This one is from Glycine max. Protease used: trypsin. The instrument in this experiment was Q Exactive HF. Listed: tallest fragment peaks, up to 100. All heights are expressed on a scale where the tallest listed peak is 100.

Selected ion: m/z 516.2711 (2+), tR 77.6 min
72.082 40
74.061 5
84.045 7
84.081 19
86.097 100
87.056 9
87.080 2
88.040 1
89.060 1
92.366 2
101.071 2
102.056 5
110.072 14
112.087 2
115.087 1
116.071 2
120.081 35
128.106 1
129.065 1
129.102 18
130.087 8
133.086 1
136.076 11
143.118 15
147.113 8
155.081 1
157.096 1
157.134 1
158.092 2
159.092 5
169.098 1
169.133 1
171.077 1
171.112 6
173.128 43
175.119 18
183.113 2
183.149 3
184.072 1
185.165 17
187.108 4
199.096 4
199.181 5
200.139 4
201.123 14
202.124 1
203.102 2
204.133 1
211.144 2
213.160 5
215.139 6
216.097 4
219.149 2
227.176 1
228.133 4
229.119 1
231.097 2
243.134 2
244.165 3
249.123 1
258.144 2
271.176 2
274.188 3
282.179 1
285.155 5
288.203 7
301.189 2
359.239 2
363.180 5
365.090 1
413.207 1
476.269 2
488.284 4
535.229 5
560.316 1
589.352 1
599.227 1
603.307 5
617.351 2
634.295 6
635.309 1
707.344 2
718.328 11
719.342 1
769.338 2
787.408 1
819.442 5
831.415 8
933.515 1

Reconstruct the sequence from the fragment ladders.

Precursor neutral mass is 1030.528 Da (m/z 516.2711, charge state 2+).

Starting from water plus a proton (19.018), the y series reads from the C-terminus:
y1 175.119: +156.101 = R
y2 288.203: +113.084 = L/I
y3 359.239: +71.036 = A
y4 488.284: +129.045 = E
y5 603.307: +115.023 = D
y6 718.328: +115.021 = D
y7 831.415: +113.087 = L/I
From the final y ion to the whole peptide (MH+): 200.12 = maybe L/I + S, or T + V; order not shown

That gives (200.12 Da)LDDEALR; these steps do not settle the rest. Leu and Ile weigh the same, so both are written L.

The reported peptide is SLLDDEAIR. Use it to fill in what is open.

Gap 200.12 -> SL (200.116)
Whole peptide: calculated 1030.529 Da, measured 1030.528.

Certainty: 0.99
Ions assigned:
- 84.045: immonium E-H2O
- 86.097: immonium L/I
- 88.040: immonium D
- 102.056: immonium E
- 112.087: immonium R-NH3
- 158.092: y1-NH3
- 173.128: a2
- 175.119: y1
- 183.113: b2-H2O
- 201.123: b2
- 202.124: b2 M+1
- 271.176: y2-NH3
- 288.203: y2
- 359.239: y3
- 488.284: y4
- 603.307: y5
- 718.328: y6
- 831.415: y7